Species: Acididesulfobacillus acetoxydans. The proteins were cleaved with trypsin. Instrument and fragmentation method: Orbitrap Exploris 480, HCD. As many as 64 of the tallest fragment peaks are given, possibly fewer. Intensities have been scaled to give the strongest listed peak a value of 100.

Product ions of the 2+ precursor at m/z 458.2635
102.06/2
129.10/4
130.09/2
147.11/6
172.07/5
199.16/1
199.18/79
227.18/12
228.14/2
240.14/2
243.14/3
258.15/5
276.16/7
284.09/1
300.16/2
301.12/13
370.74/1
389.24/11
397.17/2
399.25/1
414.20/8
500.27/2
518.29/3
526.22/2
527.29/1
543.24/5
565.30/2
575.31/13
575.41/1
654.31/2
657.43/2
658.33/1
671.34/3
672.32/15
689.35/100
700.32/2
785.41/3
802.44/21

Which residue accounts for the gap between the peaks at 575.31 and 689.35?
The match is asparagine (N): gap 114.04, residue mass 114.04.

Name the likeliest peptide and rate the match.
LINGELEK
Conf.: almost certain, 99%
Runners-up: none

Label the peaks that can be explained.
E immonium 102.06
y1-H2O 129.10
y1-NH3 130.09
y1 147.11
int NG 172.07
a2 199.18
b2 227.18
int IN 228.14
int EL 243.14
y2-H2O 258.15
y2 276.16
int GEL 300.16
int NGE 301.12
y3 389.24
int INGE 414.20
y4-H2O 500.27
y4 518.29
b5 527.29
y5 575.31
y6-H2O 671.34
y6-NH3 672.32
y6 689.35
y7-NH3 785.41
y7 802.44

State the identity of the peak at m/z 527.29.
The ion at m/z 527.29 is b5, corresponding to the first 5 residues (LINGE), charge 1+.